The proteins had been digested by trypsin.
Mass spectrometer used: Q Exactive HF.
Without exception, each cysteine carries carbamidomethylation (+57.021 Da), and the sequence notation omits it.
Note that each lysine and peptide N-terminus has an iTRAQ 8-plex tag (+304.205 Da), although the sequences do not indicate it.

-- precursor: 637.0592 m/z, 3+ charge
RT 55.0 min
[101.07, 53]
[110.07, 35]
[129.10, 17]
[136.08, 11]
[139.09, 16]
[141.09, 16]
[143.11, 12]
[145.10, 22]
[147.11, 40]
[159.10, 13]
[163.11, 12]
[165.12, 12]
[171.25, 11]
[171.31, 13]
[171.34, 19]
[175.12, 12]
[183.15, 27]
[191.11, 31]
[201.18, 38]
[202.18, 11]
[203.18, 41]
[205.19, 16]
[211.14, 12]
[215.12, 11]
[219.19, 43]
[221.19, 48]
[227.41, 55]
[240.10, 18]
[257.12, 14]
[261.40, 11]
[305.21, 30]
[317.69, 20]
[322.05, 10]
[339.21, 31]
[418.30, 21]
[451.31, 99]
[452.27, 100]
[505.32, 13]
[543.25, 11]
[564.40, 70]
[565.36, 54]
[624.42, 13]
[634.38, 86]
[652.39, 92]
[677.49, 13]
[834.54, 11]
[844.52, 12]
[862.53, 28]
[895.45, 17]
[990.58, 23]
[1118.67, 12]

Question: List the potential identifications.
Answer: FLSPLQQNLLK [99%]

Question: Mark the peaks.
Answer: {"y1": 451.31, "y2": 564.40, "y3": 677.49, "b1": 452.27, "b2": 565.36, "b3": 652.39, "b5": 862.53, "b6": 990.58, "b3-H2O": 634.38, "b5-H2O": 844.52, "a5": 834.54, "internal PL-CO": 183.15, "internal PL": 211.14, "internal QQ": 257.12, "Imm-Q": 101.07, "tag ion": 305.21}

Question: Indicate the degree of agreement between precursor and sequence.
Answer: Referenced to the computed m/z of 637.0625, the error is -5.2 ppm.

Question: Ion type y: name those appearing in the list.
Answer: y1, y2 and y3.

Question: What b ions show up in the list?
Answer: b1, b2, b3, b5 and b6.